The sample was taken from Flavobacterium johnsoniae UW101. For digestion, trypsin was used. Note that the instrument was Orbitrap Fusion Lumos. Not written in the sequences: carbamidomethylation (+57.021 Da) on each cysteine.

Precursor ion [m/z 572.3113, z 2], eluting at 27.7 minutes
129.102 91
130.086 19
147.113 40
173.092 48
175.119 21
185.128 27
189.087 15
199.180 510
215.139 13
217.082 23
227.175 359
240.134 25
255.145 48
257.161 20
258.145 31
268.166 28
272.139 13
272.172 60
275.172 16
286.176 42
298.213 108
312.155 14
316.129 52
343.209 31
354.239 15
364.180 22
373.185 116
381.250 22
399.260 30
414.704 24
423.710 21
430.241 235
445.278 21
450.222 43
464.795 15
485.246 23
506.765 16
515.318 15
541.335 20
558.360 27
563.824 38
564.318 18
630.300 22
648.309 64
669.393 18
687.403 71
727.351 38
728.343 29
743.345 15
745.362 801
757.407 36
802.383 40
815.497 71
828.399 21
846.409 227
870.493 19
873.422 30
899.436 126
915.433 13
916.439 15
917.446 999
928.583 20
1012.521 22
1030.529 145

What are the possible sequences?
ILATPW[Dioxidation]SAPR
Probability correct: 90%
Competing matches: none in contention

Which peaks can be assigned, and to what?
173.092 internal-AT
175.119 y1
185.128 internal-LA
199.180 a2
227.175 b2
255.145 y2-NH3
268.166 internal-LAT-H2O
272.172 y2
286.176 internal-LAT
298.213 b3
316.129 internal-PW[Dioxidation]
343.209 y3
364.180 y6-H2O^2
373.185 y6^2
381.250 b4-H2O
399.260 b4
414.704 y7-H2O^2
423.710 y7^2
430.241 y4
450.222 y8-H2O^2
506.765 y9-H2O^2
630.300 y5-H2O
648.309 y5
727.351 y6-H2O
728.343 y6-NH3
745.362 y6
828.399 y7-H2O
846.409 y7
899.436 y8-H2O
917.446 y8
1012.521 y9-H2O
1030.529 y9

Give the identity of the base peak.
m/z 917.446 is y8: the last 8 residues (ATPWSAPR), charge 1+.

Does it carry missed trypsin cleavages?
Zero.

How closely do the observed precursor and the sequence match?
Calculated m/z 572.3115 implies an error of -0.3 ppm.